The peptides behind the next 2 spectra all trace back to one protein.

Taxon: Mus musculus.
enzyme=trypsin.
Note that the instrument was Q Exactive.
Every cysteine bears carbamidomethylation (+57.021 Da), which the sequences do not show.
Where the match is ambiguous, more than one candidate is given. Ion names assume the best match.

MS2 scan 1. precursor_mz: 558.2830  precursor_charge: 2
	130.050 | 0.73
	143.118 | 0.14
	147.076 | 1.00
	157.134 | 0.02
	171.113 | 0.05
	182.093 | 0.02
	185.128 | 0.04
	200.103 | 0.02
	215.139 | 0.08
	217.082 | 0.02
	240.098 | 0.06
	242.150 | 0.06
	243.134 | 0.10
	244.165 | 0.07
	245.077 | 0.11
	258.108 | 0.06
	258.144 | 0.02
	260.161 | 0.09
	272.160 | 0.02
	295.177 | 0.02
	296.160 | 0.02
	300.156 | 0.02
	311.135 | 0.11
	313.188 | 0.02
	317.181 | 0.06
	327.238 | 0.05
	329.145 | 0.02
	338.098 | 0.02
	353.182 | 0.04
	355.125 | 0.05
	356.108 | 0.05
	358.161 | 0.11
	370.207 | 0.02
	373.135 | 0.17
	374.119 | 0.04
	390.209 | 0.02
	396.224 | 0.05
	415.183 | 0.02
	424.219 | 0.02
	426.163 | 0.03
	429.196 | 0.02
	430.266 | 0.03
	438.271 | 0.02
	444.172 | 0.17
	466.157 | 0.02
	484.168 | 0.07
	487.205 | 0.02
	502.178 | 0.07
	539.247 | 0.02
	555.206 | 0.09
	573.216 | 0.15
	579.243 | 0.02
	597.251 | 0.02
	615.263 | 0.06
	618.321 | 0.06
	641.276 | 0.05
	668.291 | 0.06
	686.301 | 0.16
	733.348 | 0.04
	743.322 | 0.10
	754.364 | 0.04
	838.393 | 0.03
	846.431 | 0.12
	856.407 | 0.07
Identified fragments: 147.076 [y1], 260.161 [y2], 317.181 [y3], 430.266 [y4], 243.134 [b2], 358.161 [b3], 487.205 [b4], 615.263 [b5], 686.301 [b6], 856.407 [b8], 130.050 [y1-NH3], 242.150 [y2-H2O], 300.156 [y3-NH3], 597.251 [b5-H2O], 668.291 [b6-H2O], 838.393 [b8-H2O], 215.139 [a2], 143.118 [internal IG-CO], 157.134 [internal AI-CO], 171.113 [internal IG], 185.128 [internal AI], 200.103 [internal QA], 217.082 [internal ED-CO], 240.098 [internal EQ-H2O], 245.077 [internal ED], 258.108 [internal EQ], 311.135 [internal EQA-H2O], 313.188 [internal QAI], 329.145 [internal EQA], 355.125 [internal DEQ-H2O], 356.108 [internal EDE-H2O], 370.207 [internal QAIG], 373.135 [internal DEQ], 374.119 [internal EDE], 444.172 [internal DEQA], 502.178 [internal EDEQ]
Possible sequences:
#1 IEDEQAIGIQ, probability 99%

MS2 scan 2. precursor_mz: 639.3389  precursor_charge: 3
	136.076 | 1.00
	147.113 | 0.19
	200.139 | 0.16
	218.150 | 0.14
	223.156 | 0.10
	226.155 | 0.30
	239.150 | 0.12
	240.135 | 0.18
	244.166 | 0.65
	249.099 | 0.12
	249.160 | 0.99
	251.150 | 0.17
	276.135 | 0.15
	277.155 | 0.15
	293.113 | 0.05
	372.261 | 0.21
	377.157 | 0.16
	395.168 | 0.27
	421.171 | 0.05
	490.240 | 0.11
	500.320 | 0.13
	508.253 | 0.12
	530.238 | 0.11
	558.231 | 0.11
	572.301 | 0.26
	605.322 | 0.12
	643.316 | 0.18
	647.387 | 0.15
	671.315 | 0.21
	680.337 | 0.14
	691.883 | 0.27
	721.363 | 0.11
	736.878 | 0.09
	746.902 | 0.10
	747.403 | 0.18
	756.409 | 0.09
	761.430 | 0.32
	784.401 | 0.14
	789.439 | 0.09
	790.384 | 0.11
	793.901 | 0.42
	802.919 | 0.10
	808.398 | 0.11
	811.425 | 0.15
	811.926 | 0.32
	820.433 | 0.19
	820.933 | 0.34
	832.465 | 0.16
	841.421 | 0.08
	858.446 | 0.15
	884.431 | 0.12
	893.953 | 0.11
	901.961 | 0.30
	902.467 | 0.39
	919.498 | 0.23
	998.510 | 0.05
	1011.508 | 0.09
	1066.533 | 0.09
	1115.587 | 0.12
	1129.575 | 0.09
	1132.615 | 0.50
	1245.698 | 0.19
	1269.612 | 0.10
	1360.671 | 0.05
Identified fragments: 147.113 [y1], 244.166 [y2], 372.261 [y3], 500.320 [y4], 647.387 [y5], 761.430 [y6], 832.465 [y7], 919.498 [y8], 1132.615 [y10], 1245.698 [y11], 691.883 [y12++], 820.433 [y14++], 901.961 [y15++], 277.155 [b2], 671.315 [b5], 784.401 [b6], 841.421 [b7], 1269.612 [b11], 226.155 [y2-H2O], 902.467 [y8-NH3], 1115.587 [y10-NH3], 746.902 [y13-H2O++], 747.403 [y13-NH3++], 811.425 [y14-H2O++], 811.926 [y14-NH3++], 1066.533 [b9-H2O], 249.160 [a2], 643.316 [a5], 756.409 [a6], 223.156 [internal HL-CO], 251.150 [internal HL], 276.135 [internal FQ], 293.113 [internal YE], 377.157 [internal EQH-H2O], 395.168 [internal EQH], 421.171 [internal YEQ], 508.253 [internal EQHL], 558.231 [internal YEQH], 136.076 [imm Y], 820.933 [y14++ M+1]
Possible sequences:
#1 LYEQHLGK(fo)SANFQKPK, probability 90%

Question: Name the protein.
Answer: Myosin-2 (Myh2, G3UW82).